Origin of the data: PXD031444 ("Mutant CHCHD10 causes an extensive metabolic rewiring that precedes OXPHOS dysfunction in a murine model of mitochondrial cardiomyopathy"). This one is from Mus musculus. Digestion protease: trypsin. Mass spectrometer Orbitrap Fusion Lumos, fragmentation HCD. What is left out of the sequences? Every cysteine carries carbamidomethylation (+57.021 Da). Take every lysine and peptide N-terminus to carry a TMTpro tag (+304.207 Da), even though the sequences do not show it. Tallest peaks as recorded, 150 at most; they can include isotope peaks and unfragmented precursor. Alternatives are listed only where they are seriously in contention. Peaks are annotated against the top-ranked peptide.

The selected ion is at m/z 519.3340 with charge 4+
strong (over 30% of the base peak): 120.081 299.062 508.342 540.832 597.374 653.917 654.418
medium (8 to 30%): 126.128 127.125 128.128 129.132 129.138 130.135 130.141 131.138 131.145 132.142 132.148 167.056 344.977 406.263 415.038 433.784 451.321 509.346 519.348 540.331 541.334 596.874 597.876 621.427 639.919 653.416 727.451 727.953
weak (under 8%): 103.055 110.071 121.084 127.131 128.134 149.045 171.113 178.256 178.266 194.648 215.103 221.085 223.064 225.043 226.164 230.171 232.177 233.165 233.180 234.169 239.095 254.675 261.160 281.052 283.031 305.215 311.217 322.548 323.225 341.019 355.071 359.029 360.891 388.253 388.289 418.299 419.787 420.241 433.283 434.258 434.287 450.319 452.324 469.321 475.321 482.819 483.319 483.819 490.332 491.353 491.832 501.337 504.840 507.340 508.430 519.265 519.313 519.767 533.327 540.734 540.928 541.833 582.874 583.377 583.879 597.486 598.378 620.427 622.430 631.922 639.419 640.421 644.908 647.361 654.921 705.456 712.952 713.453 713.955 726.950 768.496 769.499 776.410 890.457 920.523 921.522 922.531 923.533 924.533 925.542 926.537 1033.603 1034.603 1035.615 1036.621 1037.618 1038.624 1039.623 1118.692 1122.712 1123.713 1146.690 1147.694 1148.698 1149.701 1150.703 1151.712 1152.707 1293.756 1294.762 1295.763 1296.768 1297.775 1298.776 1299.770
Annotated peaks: y1 451.32; y1++ 226.16; y2 508.34; y2++ 254.68; y3 621.43; y3++ 311.22; y4 768.50; b1 434.26; b2++ 433.78; b3++ 483.32; b4++ 540.83; b5++ 597.37; b6++ 653.92; b7++ 727.45; y2-H2O 490.33; b6-H2O++ 644.91; a1 406.26; int(LG) 171.11; int(VD) 215.10; int(LF-CO) 233.17; int(LF) 261.16; imm. F 120.08; whole tag 305.22; tag reporter 126.13; tag reporter 127.13; tag reporter 127.13; tag reporter 128.13; tag reporter 128.13; tag reporter 129.13; tag reporter 129.14; tag reporter 130.14; tag reporter 130.14; tag reporter 131.14; tag reporter 131.15; tag reporter 132.14; tag reporter 132.15; imm. F 13C 121.08; int(LF-CO) 13C 234.17; b2++ 13C 434.29; y1 13C 452.32; b3++ 13C 483.82; y2 13C 509.35; b4++ 13C 541.33; b4++ 13C2 541.83; b5++ 13C 597.88; b5++ 13C2 598.38; y3 13C 622.43; b6++ 13C 654.42; b6++ 13C2 654.92; b7++ 13C 727.95; y4 13C 769.50
Sequence: EKVDLLFLGK
How sure: very high, 99%
Explained intensity: 73% | Bond coverage: 9 of 9 | Neutral mass: 2073.307 Da